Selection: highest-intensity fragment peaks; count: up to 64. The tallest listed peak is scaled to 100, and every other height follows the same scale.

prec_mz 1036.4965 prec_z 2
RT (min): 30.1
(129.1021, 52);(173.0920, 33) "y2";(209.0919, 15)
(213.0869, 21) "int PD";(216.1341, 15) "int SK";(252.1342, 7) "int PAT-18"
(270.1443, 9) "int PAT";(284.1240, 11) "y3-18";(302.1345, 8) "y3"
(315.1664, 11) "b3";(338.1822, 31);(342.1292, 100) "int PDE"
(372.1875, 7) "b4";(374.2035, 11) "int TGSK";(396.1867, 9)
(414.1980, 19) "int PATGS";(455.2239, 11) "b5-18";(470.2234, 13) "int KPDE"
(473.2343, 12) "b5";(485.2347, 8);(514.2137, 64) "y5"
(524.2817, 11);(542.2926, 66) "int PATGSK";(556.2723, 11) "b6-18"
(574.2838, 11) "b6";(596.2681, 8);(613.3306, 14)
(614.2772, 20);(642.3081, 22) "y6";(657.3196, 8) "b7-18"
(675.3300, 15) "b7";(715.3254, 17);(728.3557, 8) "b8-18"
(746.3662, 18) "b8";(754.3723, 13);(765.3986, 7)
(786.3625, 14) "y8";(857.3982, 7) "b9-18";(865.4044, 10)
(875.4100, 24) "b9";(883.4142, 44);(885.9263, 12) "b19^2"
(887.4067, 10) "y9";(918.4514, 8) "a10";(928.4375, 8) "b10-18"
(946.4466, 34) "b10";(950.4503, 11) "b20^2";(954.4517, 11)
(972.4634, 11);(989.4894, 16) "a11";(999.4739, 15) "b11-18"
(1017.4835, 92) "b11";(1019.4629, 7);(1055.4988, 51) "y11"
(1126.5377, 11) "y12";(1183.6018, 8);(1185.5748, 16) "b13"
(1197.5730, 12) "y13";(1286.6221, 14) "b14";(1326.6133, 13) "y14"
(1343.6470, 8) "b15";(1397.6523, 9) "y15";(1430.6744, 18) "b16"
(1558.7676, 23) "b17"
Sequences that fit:
  KGEGTTTAEAAPATGSKPDEPG (0.99)
Modifications: none; Share of listed intensity explained: 76%; Bonds covered: 16 of 21; Measured neutral mass: 2070.978 Da; Order not fixed by the main ion series: K1-E3, P12-A13, P18-D19, P21-G22

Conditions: Organism of origin: Homo sapiens. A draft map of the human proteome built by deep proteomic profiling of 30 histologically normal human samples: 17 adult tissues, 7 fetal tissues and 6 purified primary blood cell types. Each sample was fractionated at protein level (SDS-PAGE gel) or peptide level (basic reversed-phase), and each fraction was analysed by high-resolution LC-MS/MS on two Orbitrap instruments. Fragmentation mode: HCD.